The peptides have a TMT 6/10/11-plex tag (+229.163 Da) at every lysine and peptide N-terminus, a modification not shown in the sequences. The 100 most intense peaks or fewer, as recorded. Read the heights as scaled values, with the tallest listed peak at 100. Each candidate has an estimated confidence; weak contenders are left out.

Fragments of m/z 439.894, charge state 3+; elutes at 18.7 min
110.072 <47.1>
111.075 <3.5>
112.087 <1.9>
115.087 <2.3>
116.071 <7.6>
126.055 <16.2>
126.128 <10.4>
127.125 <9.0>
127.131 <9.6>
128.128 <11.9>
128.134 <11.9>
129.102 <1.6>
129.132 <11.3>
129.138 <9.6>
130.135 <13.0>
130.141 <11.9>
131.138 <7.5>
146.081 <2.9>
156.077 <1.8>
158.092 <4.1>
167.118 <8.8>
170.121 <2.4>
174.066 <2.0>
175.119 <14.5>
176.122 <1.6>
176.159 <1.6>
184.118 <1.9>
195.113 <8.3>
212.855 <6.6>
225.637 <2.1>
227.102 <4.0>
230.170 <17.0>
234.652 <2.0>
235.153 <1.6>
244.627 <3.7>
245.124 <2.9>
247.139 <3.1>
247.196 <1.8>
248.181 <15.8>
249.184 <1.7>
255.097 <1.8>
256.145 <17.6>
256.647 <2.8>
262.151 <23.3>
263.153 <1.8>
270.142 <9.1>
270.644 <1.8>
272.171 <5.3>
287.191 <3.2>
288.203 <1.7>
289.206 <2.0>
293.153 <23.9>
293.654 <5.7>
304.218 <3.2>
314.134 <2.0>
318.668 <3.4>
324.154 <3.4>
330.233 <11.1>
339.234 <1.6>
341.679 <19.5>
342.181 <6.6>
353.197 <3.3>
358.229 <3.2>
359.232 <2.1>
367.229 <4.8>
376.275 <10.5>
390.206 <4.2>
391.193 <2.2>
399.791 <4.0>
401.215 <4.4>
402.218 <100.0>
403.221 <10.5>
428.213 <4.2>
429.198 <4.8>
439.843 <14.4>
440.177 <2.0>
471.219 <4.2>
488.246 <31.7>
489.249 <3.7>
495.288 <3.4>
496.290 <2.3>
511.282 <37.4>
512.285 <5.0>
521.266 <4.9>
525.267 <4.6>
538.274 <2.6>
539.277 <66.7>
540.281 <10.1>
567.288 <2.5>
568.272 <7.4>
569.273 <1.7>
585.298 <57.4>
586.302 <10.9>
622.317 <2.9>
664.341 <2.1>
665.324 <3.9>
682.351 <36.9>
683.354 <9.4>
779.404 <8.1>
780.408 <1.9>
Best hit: GDHPPPPESR
Chance of being right: 0.99
Mods: only the fixed ones; Calculated mass: 1316.6676 Da; Intensity explained: 79%; From protein: Rab-interacting lysosomal protein (RILP, A0A9L0RGZ1); Protein's organism: Equus caballus; Measured neutral mass: 1316.660 Da; Residues whose order the peaks leave open: none
Fragment assignments: 402.218 = b2, 539.277 = b3, 585.298 = y5, 110.072 = imm. H, 511.282 = a3, 682.351 = y6, 488.246 = y4, 293.153 = y5^2, 262.151 = y2, 341.679 = y6^2, 230.170 = tag ion, 175.119 = y1, 130.135 = reporter, 128.128 = reporter, 128.134 = reporter, 130.141 = reporter, 129.132 = reporter, 586.302 = y5+i, 403.221 = b2+i, 126.128 = reporter, 540.281 = b3+i, 129.138 = reporter, 127.131 = reporter, 683.354 = y6+i, 270.142 = b3^2, 127.125 = reporter, 167.118 = internal PP-CO, 195.113 = internal PP, 779.404 = y7, 131.138 = reporter, 568.272 = y5-NH3, 342.181 = y6^2+i, 293.654 = y5^2+i, 512.285 = a3+i, 521.266 = b3-H2O, 471.219 = y4-NH3, 390.206 = y7^2, 158.092 = y1-NH3, 227.102 = internal PE, 665.324 = y6-NH3, 244.627 = y4^2, 489.249 = y4+i, 111.075 = imm. H+i, 324.154 = internal PPE, 318.668 = b4^2, 287.191 = b1, 245.124 = y2-NH3, 567.288 = y5-H2O, 391.193 = y3, 664.341 = y6-H2O, 314.134 = internal PES, 112.087 = imm. R-NH3, 780.408 = y7+i, 263.153 = y2+i, 270.644 = b3^2+i, 569.273 = y5-NH3+i, 176.122 = y1+i

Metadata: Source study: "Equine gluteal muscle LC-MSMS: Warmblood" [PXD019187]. The sample is from Equus caballus. Sample conditions: strain: Warmblood; material: gluteus medius muscle; mixed groups: myofibrillar myopathy and control horses in one TMT10 set; extract: RIPA buffer protein extract, tryptic peptides. The protease here was trypsin. Spectra from Q Exactive HF.